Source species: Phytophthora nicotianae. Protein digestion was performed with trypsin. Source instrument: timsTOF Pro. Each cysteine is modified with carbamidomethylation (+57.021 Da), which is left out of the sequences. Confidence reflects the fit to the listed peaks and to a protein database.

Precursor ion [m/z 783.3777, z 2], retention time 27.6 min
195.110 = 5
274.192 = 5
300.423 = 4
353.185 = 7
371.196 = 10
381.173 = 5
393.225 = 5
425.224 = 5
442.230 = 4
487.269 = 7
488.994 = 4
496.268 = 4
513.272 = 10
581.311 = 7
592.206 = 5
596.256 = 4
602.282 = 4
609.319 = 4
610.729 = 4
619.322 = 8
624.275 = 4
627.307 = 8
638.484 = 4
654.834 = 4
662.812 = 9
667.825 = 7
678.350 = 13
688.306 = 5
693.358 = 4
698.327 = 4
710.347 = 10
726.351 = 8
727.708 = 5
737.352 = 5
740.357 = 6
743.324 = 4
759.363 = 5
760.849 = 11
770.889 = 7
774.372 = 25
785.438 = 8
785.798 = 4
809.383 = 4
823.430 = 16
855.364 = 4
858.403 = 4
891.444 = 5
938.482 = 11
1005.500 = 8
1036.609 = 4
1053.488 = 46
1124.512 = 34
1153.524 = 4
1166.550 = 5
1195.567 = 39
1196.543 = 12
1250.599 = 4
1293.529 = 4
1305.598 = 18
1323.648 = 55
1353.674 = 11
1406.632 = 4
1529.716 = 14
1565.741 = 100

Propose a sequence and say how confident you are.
{"ELQAADDLESTFAR": "99%"}

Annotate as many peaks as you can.
b3-H2O = 353.185 | b3 = 371.196 | y3 = 393.225 | b4 = 442.230 | b5 = 513.272 | y5 = 581.311 | y6 = 710.347 | b7 = 743.324 | p-H2O++ = 774.372 | y7 = 823.430 | y9 = 1053.488 | y10 = 1124.512 | y11 = 1195.567 | y12-H2O = 1305.598 | p = 1565.741

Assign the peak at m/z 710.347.
The ion observed at m/z 710.347 is y6. It represents the last 6 residues (ESTFAR), charge 1+.

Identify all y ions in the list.
y3, y5, y6, y7, y9, y10 and y11.